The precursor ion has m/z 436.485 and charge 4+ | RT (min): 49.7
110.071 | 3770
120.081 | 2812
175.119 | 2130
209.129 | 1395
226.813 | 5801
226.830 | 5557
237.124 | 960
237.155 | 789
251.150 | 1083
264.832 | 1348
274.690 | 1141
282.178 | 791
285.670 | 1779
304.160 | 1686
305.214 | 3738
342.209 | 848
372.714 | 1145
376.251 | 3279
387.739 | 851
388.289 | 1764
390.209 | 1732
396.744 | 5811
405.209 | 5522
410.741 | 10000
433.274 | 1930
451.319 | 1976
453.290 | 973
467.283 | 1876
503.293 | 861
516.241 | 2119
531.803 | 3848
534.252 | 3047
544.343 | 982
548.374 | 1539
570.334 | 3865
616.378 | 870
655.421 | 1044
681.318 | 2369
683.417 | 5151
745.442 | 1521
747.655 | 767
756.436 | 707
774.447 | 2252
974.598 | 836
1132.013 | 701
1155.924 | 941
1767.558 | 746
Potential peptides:
  (+304.21)-QHLHLEFETER, probability 0.99
Modifications: a TMTpro tag on the N-terminus; Elemental formula: C71[13C]7H120N20[15N]2O23; Monoisotopic mass: 1741.9072 Da; Intensity explained: 55%; Organism: Bdellovibrio bacteriovorus; Observed mass: 1741.911 Da; Residues the ladder does not order: none
Fragment ions: H immonium at 110.07; F immonium at 120.08; y1 at 175.12; HL internal at 251.15; b2++ at 285.67; y2 at 304.16; cleaved tag at 305.21; b3++ at 342.21; y3 at 405.21; b4++ at 410.74; b1 at 433.27; b5++ at 467.28; y4-H2O at 516.24; b6++ at 531.80; y4 at 534.25; b2 at 570.33; a3 at 655.42; y5 at 681.32; b3 at 683.42

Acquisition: Sample origin: Bdellovibrio bacteriovorus HD100. Protease for the digest: trypsin. The peptides were measured on Orbitrap Fusion Lumos.